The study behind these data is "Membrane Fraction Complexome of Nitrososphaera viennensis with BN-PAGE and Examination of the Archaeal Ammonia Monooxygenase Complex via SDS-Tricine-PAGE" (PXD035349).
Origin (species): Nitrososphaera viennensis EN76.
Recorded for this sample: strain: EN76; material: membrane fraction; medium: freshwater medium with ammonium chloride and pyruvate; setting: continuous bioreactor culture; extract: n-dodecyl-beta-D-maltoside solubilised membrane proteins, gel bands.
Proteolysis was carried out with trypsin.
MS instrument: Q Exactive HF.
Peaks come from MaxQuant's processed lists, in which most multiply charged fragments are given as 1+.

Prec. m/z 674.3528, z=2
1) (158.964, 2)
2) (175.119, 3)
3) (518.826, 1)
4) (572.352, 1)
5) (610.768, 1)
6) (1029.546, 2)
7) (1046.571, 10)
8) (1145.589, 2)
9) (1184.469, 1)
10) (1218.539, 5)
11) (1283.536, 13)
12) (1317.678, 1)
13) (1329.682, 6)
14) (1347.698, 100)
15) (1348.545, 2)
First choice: VSDQPINAIGGVR plus a sodium ion in place of a proton (+21.982 Da), site not determined 40%; other 60%
Peak labels: 175.12 [y1] | 572.35 [y6] | 1347.70 [p]